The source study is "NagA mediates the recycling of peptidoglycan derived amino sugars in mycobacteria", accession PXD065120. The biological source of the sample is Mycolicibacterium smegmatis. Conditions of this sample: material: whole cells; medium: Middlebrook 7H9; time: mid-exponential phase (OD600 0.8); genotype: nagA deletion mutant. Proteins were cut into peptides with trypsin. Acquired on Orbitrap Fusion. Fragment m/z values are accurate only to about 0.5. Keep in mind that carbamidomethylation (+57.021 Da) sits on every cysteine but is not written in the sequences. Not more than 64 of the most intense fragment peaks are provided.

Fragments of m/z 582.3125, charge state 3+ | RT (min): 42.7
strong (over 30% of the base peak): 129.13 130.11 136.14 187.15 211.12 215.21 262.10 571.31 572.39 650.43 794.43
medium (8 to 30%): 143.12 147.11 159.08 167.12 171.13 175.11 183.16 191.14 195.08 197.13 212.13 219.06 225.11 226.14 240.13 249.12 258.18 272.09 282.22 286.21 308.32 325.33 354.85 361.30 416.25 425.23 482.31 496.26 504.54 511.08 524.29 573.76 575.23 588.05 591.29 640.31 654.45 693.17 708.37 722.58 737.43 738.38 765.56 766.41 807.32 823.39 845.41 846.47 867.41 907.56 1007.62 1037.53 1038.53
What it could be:
  TLSHGIEELGHPLVDK, 99%
Modified residues: none | Bond coverage: 11 of 15 | Protein match: Acetylornithine aminotransferase (argD, A0QYS9) | Neutral mass: 1743.916 Da | Stretches of unproven order: T1-L2, H4-G5, I6-E7, P12-L13
What each peak is:
187.15  a2
571.31  y5
129.13  y1-H2O
572.39  y5 13C
262.10  y2
215.21  b2
147.11  y1
361.30  y3
765.56  y7
693.17  b13++
1037.53  b10
722.58  y13++
708.37  y6
197.13  b2-H2O
766.41  y7 13C
286.21  y5++
867.41  b8
496.26  b5
354.85  y6++
588.05  b11++
1007.62  y9
591.29  b6-H2O
1038.53  b10 13C
504.54  y9++